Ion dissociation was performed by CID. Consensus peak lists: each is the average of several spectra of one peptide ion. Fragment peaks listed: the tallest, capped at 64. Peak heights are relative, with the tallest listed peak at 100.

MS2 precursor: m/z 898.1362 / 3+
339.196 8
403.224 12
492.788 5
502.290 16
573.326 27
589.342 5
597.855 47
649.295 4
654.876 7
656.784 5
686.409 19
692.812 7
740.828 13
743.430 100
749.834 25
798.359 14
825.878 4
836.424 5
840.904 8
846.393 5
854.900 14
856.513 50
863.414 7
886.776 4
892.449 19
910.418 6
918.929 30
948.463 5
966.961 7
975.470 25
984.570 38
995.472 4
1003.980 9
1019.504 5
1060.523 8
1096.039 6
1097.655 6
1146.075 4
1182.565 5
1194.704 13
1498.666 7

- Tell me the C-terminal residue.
  R, arginine.

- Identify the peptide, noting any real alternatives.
  - VSPAIDHLDAYDSNPLQLGLAVVER, probability 0.99

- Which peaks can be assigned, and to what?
  339.196 internal PLQ
403.224 y3
492.788 y9++
502.290 y4
573.326 y5
589.342 y11-NH3++
597.855 y11++
649.295 b12++
654.876 y12++
686.409 y6
692.812 b13++
740.828 b14-H2O++
743.430 y7
749.834 b14++
798.359 b15++
846.393 b16-NH3++
854.900 b16++
856.513 y8
892.449 prec-NH3+++
910.418 b17-NH3++
918.929 b17++
948.463 b9
966.961 b18-NH3++
975.470 b18++
984.570 y9
995.472 b19-NH3++
1003.980 b19++
1019.504 b10
1060.523 b20++
1096.039 b21++
1097.655 y10
1182.565 b11
1194.704 y11
1498.666 b14

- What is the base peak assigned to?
  m/z 743.430 represents y7, namely the last 7 residues (GLAVVER), charge 1+.

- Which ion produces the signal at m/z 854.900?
  The peak at m/z 854.900 belongs to b16++, i.e. the first 16 residues (VSPAIDHLDAYDSNPL), charge 2+.

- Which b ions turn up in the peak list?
  b9, b10, b11, b12, b13, b14, b15, b16, b17, b18, b19, b20 and b21.

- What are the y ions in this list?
  y3, y4, y5, y6, y7, y8, y9, y10, y11 and y12.